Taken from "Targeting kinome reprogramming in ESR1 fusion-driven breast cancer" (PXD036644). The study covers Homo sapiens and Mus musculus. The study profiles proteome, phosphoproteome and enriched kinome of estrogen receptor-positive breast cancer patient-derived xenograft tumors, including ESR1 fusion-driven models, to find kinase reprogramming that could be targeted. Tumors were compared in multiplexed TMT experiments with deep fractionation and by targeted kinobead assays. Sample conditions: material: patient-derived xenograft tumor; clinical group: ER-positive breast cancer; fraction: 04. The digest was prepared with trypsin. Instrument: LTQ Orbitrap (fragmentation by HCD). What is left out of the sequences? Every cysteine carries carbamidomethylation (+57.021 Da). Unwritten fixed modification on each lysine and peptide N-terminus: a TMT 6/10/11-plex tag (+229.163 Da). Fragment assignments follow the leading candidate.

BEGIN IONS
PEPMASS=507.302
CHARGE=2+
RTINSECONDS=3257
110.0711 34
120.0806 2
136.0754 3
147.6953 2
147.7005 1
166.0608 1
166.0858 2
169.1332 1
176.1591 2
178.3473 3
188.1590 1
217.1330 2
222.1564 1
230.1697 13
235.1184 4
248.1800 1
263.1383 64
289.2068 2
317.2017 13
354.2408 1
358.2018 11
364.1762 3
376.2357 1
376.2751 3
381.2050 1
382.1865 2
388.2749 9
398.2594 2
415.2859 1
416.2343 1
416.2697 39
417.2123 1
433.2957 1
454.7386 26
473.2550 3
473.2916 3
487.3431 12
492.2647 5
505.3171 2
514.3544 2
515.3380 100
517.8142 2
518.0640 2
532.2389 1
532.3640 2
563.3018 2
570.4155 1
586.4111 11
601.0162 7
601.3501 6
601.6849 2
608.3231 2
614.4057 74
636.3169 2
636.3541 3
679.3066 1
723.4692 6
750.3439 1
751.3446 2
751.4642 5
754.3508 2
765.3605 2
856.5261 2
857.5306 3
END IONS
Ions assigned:
166.0858: y1+
263.1383: y2+
317.2017: b1+
416.2697: b2+
515.3380: b3+
614.4057: b4+
751.4642: b5+
376.2357: b5++
382.1865: y3-H2O+
398.2594: b2-H2O+
289.2068: a1+
388.2749: a2+
487.3431: a3+
586.4111: a4+
723.4692: a5+
235.1184: int(HP)
110.0711: H immonium
120.0806: F immonium
230.1697: intact tag
Likeliest peptide: SVVVHPF (prob. 95%)
PTMs: only the fixed ones | Monoisotopic mass: 1012.5909 Da | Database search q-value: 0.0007 | Protein match: Low-density lipoprotein receptor-related protein 2 (LRP2, P98164) | Organism: Homo sapiens | Measured neutral mass: 1012.589 Da | Stretches of unproven order: none